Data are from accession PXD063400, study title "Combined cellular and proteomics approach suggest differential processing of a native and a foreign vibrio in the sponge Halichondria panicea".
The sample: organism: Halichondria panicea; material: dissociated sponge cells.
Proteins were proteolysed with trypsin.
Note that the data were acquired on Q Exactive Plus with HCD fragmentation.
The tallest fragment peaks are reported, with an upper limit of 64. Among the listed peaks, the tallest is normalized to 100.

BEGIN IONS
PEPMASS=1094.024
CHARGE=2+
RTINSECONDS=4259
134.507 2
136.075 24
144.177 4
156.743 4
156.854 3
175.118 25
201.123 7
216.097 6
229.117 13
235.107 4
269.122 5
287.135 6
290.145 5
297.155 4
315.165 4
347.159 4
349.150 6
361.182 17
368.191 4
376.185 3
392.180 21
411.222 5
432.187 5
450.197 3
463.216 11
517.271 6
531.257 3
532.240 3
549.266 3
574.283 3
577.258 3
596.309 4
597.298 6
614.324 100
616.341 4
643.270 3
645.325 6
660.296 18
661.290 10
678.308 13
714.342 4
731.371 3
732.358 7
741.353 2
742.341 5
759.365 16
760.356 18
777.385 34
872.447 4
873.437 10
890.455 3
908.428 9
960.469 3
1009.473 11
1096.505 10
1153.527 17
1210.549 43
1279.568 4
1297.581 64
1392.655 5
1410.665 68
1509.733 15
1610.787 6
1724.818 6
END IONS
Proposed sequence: GSAHGDLDELKSSLVSETEGR (70%)
Neutral mass: 2186.033 Da
Assignments:
175.118: y1
201.123: internal-SL
216.097: b3
229.117: internal-DL
361.182: y3
660.296: y6-H2O
661.290: y6-NH3
678.308: y6
759.365: y7-H2O
760.356: y7-NH3
777.385: y7
872.447: y8-H2O
873.437: y8-NH3
890.455: y8
960.469: y9-NH3
1210.549: b12
1279.568: b13-H2O
1297.581: b13
1392.655: b14-H2O
1410.665: b14
1509.733: b15